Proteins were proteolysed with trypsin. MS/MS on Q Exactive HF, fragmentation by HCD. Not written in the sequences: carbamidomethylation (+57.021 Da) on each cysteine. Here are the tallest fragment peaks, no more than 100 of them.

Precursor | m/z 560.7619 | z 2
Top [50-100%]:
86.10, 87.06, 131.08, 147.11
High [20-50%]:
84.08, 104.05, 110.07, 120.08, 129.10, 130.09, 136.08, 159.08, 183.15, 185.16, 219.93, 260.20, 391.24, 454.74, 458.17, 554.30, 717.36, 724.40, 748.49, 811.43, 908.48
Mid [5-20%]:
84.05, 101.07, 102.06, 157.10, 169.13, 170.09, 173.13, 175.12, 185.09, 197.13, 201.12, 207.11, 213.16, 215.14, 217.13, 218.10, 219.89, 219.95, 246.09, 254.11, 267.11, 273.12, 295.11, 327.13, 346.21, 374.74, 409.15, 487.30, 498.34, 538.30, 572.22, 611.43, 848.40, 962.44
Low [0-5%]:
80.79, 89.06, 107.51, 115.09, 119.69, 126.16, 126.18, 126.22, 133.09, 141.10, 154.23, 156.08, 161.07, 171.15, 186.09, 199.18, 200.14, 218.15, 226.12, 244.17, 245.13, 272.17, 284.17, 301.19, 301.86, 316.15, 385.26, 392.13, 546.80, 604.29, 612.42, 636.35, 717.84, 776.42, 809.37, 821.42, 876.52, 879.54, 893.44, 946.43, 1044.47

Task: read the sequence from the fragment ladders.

The precursor sits at m/z 560.7619 with charge 2+, so the neutral mass is 1119.509 Da.

Beginning at water plus a proton (19.018), read the y ions from the C-terminus:
y1 147.11: +128.09 = K
y2 260.20: +113.09 = L/I
y3 391.24: +131.04 = M
y4 554.30: +163.06 = Y
y5 717.36: +163.06 = Y
y6 848.40: +131.04 = M
y7 962.44: +114.04 = N
What is left from the last y ion to MH+: 158.08 = tentatively A + S, or G + T, order unknown

b ladder as read from the N-terminus, with a proton (1.007) as the base:
b2 159.08: +158.07 = tentatively A + S, or G + T, order unknown
b3 273.12: +114.04 = N

Together the steps give (158.07 Da)NMYYMLK, with each open stretch written as its mass. Read L as L or I.

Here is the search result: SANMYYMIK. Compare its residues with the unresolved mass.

- SA: calculated 158.069, observed 158.07
Calculated mass 1119.509 Da; observed 1119.509 Da.

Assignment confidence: very strong
Interpreted peaks: 84.08: immonium K-NH3, 86.10: immonium L/I, 87.06: immonium N, 104.05: immonium M, 129.10: y1-H2O, 130.09: y1-NH3, 131.08: a2, 136.08: immonium Y, 147.11: y1, 159.08: b2, 260.20: y2, 273.12: b3, 391.24: y3, 409.15: int NMY, 458.17: int MYY, 554.30: y4, 572.22: int NMYY, 717.36: y5, 848.40: y6, 962.44: y7
Looks chimeric with: FPQHLLLPR, 2+, precursor 560.83. Ions: 175.12: y1, 245.13: b2, 272.17: y2, 385.26: y3, 498.34: y4, 611.43: y5, 748.49: y6